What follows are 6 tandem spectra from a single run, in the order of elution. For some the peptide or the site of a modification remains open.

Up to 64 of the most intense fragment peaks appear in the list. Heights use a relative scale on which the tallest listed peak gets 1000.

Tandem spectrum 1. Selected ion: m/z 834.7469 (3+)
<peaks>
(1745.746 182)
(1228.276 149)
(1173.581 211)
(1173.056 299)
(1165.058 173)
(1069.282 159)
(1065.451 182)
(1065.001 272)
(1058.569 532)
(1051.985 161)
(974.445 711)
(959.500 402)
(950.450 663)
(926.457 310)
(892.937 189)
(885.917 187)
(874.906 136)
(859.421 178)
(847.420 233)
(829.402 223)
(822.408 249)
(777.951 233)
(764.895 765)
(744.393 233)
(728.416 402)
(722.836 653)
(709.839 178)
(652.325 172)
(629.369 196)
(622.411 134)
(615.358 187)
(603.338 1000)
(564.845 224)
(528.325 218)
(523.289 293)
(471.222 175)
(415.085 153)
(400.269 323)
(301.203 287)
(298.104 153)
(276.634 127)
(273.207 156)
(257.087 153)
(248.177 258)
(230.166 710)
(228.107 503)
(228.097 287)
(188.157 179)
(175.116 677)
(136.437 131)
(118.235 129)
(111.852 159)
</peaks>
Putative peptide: (tmt)-AVQSEDDARQDVIQDVEISR - secure
Error: -14.9 ppm
What each peak is:
y5	603.338
y13^2+	764.895
b7	974.445
tag ion	230.166
y1	175.116
b15^2+	950.450
b11^2+	722.836
y9	1058.569
y8	959.500
b2	400.269
b1	301.203
y14^2+	822.408
b5	744.393
b3	528.325
b14^2+	892.937
b4	615.358
b6	859.421
internal-DARQ	471.222
y18^2+	1051.985
a1	273.207

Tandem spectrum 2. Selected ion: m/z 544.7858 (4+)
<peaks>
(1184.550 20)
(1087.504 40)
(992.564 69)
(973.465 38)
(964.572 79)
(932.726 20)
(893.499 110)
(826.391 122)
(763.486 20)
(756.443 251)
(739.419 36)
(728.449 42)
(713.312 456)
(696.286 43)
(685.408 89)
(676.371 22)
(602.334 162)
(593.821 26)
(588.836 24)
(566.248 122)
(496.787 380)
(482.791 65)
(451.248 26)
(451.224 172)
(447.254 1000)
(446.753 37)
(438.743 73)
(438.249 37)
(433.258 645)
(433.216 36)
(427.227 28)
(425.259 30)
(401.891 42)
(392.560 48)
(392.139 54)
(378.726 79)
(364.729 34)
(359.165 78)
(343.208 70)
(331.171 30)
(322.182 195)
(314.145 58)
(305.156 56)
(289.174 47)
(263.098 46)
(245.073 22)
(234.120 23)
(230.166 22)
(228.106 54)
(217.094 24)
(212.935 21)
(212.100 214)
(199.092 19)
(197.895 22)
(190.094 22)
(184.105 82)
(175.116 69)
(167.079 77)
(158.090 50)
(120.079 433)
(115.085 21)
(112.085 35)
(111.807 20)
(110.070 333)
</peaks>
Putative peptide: (tmt)-RVAEAHVPNFIFDEFR - secure
Error: -13.2 ppm
What each peak is:
b6^2+	447.254
y5	713.312
immonium F	120.079
b7^2+	496.787
immonium H	110.070
b5	756.443
internal-PN	212.100
y2	322.182
y3	451.224
b9^2+	602.334
y6	826.391
y4	566.248
b6	893.499
b4	685.408
internal-PN-CO	184.105
a7	964.572
b5^2+	378.726
internal-PNF	359.165
b6-NH3^2+	438.743
b4^2+	343.208
y1	175.116
b7	992.564
y2-NH3	305.156
internal-FDE	392.139
y1-NH3	158.090
internal-FD	263.098
y5-NH3	696.286
a5	728.449
b9^3+	401.891
y8	1087.504
y7	973.465
b6-H2O^2+	438.249
y3-H2O	433.216
b5-NH3	739.419
immonium R-NH3	112.085
b9-NH3^2+	593.821
tag ion	230.166
internal-DE	245.073
y9	1184.550

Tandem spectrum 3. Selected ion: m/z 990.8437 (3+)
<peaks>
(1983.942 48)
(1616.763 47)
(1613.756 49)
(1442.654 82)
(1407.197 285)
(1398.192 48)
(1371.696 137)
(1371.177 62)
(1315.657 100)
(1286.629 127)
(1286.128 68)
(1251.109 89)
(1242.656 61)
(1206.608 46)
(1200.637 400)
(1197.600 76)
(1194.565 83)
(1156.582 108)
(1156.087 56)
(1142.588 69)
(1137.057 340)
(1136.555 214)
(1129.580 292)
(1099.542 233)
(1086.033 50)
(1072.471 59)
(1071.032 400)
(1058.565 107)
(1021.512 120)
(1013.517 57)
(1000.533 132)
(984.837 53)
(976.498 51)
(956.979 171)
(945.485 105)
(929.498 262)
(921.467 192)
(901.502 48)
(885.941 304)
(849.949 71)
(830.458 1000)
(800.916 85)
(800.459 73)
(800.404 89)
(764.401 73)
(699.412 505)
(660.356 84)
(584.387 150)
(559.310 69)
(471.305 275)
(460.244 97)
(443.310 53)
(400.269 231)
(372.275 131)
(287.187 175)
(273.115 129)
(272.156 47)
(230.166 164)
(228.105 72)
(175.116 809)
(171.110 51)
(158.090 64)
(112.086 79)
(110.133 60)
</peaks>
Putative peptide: (tmt)-GLALDTEAELERQDAALDGITVAVDR - secure
Error: -14.0 ppm
What each peak is:
y8	830.458
y1	175.116
b5	699.412
y12	1200.637
b18^2+	1071.032
y21^2+ 13C	1137.057
b14^2+	885.941
b9	1129.580
b3	471.305
b7	929.498
b19^2+	1099.542
b2	400.269
y21^2+	1136.555
b15^2+	921.467
b1	287.187
b16^2+	956.979
tag ion	230.166
b4	584.387
b11	1371.696
b8	1000.533
a2	372.275
y2-NH3	273.115
y24^2+ 13C	1286.629
y19^2+	1021.512
b20^2+ 13C	1156.582
y10	1058.565
y9	945.485
y13	1315.657
y4	460.244
y6	660.356
immonium R-NH3	112.086
b21-H2O^2+	1197.600
b12^2+	764.401
b6	800.459
y5	559.310
y24^2+	1286.128
y1-NH3	158.090
b10	1242.656
b17^2+	1013.517
b20^2+	1156.087
a3	443.310
prec-H2O^3+	984.837
internal-GI	171.110
y20^2+	1086.033
a7	901.502
internal-GIT	272.156
b21^2+	1206.608

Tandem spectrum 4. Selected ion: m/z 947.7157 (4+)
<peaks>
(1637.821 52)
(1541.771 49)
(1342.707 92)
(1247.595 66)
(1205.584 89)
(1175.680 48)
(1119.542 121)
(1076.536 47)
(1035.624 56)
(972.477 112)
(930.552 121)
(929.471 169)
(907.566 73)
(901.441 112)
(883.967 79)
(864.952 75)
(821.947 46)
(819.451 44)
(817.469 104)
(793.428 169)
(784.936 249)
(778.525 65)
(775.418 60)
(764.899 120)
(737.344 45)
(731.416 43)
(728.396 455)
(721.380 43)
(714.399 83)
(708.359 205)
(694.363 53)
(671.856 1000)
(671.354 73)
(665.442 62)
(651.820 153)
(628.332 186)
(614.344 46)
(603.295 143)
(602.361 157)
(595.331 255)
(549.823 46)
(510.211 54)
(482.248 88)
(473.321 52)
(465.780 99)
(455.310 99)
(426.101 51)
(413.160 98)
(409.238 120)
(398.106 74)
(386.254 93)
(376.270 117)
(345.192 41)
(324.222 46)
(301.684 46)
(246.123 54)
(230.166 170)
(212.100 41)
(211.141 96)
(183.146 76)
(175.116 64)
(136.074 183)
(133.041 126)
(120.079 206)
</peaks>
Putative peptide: (tmt)-DHLPTPGEEPLILMC(cam)GPPPM(ox)IQFAC(cam)LPNLER - uncertain or (tmt)-DHLPTPGEEPLILM(ox)C(cam)GPPPMIQFAC(cam)LPNLER - outside chance
The site of the modification is ambiguous.
What each peak is, taking the likeliest candidate:
b3	595.331
immonium F	120.079
b11^2+	708.359
y5	628.332
tag ion	230.166
b5	793.428
b10^2+	651.820
b9^2+	603.295
immonium C(cam)	133.041
y9	1119.542
b12^2+	764.899
internal-LPTP	409.238
y8	972.477
y7	901.441
internal-PGEE	413.160
internal-LP	211.141
b9	1205.584
b2	482.248
internal-LP-CO	183.146
y10	1247.595
y1	175.116
b5-H2O	775.418
internal-PGEEP	510.211
y14-CH4SO	1637.821
b8	1076.536
internal-PLI	324.222
b1	345.192
internal-PN	212.100

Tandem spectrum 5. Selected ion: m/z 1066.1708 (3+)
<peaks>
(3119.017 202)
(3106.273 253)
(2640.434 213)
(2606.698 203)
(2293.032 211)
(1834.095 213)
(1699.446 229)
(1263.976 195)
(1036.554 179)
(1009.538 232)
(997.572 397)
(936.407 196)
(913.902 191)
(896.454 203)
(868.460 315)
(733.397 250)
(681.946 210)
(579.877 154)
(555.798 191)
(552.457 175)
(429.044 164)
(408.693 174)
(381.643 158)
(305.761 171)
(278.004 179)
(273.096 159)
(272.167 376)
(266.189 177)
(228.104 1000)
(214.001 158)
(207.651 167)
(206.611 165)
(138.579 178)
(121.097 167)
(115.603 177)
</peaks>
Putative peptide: (tmt)-ALDFGYLTQDM(ox)IDDYEPALM(ox)FTIPR - uncertain
What each peak is:
y2	272.167
b5	733.397
b7	1009.538
b6	896.454

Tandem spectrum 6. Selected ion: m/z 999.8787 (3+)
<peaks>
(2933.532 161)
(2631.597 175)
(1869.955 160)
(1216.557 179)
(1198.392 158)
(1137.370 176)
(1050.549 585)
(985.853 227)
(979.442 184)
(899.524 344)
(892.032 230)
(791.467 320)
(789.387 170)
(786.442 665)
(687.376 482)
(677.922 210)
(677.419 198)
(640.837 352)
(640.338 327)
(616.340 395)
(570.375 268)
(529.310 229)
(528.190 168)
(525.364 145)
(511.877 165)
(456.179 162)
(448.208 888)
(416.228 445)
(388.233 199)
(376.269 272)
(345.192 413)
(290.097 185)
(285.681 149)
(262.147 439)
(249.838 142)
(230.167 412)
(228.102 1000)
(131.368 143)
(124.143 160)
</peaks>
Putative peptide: (tmt)-DALSAVLPK(tmt)VETVYTYLLDGESR - probable
Error: -11.1 ppm
What each peak is:
y4	448.208
b6	786.442
b5	687.376
b2	416.228
y2	262.147
b1	345.192
tag ion	230.167
b4	616.340
b7	899.524
b11^2+	791.467
b3	529.310
b9^2+ 13C	677.922
a2	388.233
b9^2+	677.419
y10	1216.557

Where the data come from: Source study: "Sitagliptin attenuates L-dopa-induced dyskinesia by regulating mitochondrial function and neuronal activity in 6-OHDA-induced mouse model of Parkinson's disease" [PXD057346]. Source organism: Mus musculus. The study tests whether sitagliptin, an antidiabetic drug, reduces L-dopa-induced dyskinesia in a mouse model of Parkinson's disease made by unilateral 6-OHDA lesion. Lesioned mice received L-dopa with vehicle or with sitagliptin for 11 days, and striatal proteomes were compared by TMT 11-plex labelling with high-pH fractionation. Enzymatic digestion was performed using trypsin. Measured on Orbitrap Exploris 240 (HCD).